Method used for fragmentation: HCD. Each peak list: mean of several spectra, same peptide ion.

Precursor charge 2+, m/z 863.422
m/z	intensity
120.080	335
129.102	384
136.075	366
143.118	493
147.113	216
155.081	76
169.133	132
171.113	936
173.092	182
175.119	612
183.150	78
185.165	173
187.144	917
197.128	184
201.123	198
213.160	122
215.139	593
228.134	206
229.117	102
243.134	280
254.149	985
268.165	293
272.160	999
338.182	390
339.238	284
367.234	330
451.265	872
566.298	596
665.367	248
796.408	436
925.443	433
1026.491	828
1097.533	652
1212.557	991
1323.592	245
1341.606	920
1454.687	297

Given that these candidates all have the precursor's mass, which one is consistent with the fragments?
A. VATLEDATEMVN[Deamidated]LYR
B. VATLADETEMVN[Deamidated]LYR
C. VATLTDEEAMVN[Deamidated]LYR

A - VATLEDATEMVN[Deamidated]LYR.

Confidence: 0.99
Annotated peaks:
imm. Y: 136.075
a2: 143.118
int AT-H2O: 155.081
b2: 171.113
int AT: 173.092
y1: 175.119
int TL-CO: 187.144
int TL-H2O: 197.128
int N[Deamidated]L-CO: 201.123
int TL: 215.139
int N[Deamidated]L: 229.117
int LE: 243.134
b3-H2O: 254.149
b3: 272.160
y2: 338.182
b4-H2O: 367.234
y3: 451.265
y4: 566.298
y5: 665.367
y6: 796.408
y7: 925.443
y8: 1026.491
y9: 1097.533
y10: 1212.557
y11-H2O: 1323.592
y11: 1341.606
y12: 1454.687